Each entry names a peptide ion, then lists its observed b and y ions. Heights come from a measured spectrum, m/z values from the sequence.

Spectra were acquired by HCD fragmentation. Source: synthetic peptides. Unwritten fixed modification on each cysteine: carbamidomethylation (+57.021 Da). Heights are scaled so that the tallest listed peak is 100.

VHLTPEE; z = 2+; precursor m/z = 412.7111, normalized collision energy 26
148.060 86 y1
237.135 31 b2
274.663 5 b5++
277.103 4 y2
350.219 30 b3
374.156 15 y3
451.266 100 b4
548.319 10 b5
677.362 52 b6

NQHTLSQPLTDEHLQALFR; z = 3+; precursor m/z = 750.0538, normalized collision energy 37
175.119 44 y1
243.109 14 b2
322.187 20 y2
380.168 30 b3
405.199 5 b7++
435.271 17 y3
442.759 28 y7++
453.725 4 b8++
481.215 23 b4
506.309 41 y4
564.793 3 y9++
594.299 13 b5
615.317 24 y10++
634.367 91 y5
671.859 8 y11++
681.331 13 b6
720.386 50 y12++
747.451 100 y6
809.390 20 b7
827.931 4 y14++
884.510 53 y7
1003.526 3 y17++
1013.553 39 y8
1128.580 35 y9
1229.627 54 y10
1342.711 15 y11
1364.644 3 b12
1439.764 58 y12
1654.855 5 y14

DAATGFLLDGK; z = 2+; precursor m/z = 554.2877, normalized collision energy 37
147.113 18 y1
187.071 100 b2
204.134 37 y2
258.108 20 b3
319.161 35 y3
359.156 3 b4
432.245 33 y4
545.329 22 y5
692.398 9 y6
749.419 28 y7
850.467 17 y8
921.504 8 y9

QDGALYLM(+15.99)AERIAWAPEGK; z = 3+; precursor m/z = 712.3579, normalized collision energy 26
147.113 4 y1
204.134 15 y2
244.093 15 b2
301.114 4 b3
372.151 6 b4
430.230 32 y4
501.267 11 y5
514.288 4 y9++
614.328 9 y11++
687.346 15 y6
687.845 26 y12++
744.387 72 y13++
758.383 9 y7
825.919 100 y14++
882.461 53 y15++
917.980 9 y16++
946.490 38 y17++
1004.004 19 y18++

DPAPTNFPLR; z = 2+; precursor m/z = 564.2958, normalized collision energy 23
175.119 2 y1
213.087 24 b2
284.124 53 b3
381.177 2 b4
385.256 8 y3
422.737 57 y7++
458.256 34 y8++
482.225 1 b5
506.782 9 y9++
532.324 5 y4
596.267 2 b6
646.367 4 y5
743.336 4 b7
747.415 6 y6
844.468 100 y7
915.505 13 y8

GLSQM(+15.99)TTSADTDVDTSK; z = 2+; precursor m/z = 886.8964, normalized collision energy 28
147.113 7 y1
171.113 17 b2
234.145 19 y2
258.145 9 b3
335.193 26 y3
386.203 11 b4
450.219 49 y4
533.239 24 b5
549.288 23 y5
634.286 10 b6
664.315 18 y6
694.298 13 y13++
735.334 10 b7
758.328 27 y14++
765.362 29 y7
801.844 34 y15++
822.366 6 b8
858.386 5 y16++
880.389 56 y8
893.403 6 b9
951.427 56 y9
1008.430 5 b10
1038.459 100 y10
1139.506 74 y11
1224.505 4 b12
1240.554 83 y12
1323.573 14 b13
1387.589 44 y13
1438.600 3 b14
1539.648 1 b15
1602.680 1 y15

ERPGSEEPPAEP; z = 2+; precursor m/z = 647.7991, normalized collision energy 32
116.071 100 y1
245.113 4 y2
286.151 21 b2
393.175 3 b7++
413.203 7 y4
440.225 1 b4
441.701 22 b8++
490.228 22 b9++
510.256 27 y5
525.746 20 b10++
527.257 4 b5
590.267 18 b11++
639.298 2 y6
656.300 14 b6
768.341 4 y7
785.342 89 b7
882.395 16 b8
1050.485 46 b10
1179.528 87 b11